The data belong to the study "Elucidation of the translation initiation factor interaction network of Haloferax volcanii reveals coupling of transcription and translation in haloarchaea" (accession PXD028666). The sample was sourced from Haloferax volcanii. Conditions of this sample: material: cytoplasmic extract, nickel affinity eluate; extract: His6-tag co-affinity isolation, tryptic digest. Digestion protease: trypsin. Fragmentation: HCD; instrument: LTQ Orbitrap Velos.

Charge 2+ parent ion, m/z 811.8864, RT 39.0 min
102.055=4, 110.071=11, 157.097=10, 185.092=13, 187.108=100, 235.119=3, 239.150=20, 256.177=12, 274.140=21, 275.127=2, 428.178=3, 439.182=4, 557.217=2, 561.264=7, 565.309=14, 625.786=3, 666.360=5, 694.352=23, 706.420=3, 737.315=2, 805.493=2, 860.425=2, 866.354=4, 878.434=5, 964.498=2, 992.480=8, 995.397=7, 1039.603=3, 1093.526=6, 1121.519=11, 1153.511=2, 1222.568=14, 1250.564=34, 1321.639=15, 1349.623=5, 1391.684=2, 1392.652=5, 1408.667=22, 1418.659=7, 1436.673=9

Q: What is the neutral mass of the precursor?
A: (m/z − 1.00728) × 2 = 1621.758 Da.

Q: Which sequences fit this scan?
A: VRPPDEPSNEEVSPA, probability 0.99

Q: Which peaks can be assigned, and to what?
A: {"187.108": "y2+", "1250.564": "b11+", "694.352": "b6+", "1408.667": "a13+", "274.140": "y3+", "239.150": "b2-NH3+", "1321.639": "a12+", "565.309": "b5+", "1222.568": "a11+", "185.092": "PS internal", "256.177": "b2+", "1121.519": "b10+", "157.097": "PS-CO internal", "1436.673": "b13+", "992.480": "b9+", "1418.659": "b13-H2O+", "561.264": "b10++", "1093.526": "a10+", "878.434": "b8+", "1349.623": "b12+", "666.360": "a6+", "102.055": "immonium E", "439.182": "PPDE internal", "428.178": "EPSN internal", "625.786": "b11++", "557.217": "PSNEE internal", "860.425": "b8-H2O+"}

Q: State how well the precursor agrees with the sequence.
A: With a calculated m/z of 811.8865, the error comes to -0.1 ppm.

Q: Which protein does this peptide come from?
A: MarR family transcriptional regulator (FQA18_15705, A0A558G7J6), residues 217 to 231.